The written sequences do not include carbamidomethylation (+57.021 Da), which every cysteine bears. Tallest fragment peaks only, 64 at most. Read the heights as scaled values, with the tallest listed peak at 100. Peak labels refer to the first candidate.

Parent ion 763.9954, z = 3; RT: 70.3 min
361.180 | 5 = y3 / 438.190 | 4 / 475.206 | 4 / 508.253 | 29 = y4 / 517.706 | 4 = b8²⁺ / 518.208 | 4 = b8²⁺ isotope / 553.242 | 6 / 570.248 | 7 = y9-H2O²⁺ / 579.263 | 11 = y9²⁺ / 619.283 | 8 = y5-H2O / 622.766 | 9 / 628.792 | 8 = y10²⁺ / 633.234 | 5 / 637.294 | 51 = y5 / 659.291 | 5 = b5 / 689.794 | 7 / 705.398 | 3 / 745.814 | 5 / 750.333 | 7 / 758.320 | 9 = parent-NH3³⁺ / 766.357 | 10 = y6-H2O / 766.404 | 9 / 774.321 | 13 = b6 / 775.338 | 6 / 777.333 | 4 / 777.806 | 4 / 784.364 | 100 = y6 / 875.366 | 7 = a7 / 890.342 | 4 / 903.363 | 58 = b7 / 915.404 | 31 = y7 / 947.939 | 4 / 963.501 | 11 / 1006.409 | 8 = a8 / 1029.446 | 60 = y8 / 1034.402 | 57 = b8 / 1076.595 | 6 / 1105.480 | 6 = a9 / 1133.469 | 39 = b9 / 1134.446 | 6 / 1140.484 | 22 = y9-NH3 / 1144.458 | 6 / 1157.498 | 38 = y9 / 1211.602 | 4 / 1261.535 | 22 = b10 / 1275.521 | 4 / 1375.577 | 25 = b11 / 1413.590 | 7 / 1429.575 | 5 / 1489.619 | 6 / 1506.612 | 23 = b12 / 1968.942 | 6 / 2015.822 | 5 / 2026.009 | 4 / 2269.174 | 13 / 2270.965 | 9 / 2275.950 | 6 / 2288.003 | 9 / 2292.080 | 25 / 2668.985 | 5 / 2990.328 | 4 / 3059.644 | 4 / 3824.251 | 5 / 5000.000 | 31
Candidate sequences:
1) LRDCNDEMVQNMFEFADR - 0.99
Mods: only the fixed ones | Monoisotopic mass: 2288.9613 Da | Precursor error: +1.4 ppm | Intensity explained: 72% | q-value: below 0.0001 | Order not fixed by the main ion series: L1-N5, A16-R18

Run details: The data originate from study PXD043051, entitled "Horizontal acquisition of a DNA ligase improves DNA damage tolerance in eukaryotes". Sample organism: Adineta vaga. Conditions of this sample: material: whole animal soluble protein extract. The digest was prepared with trypsin. The instrument was timsTOF Pro.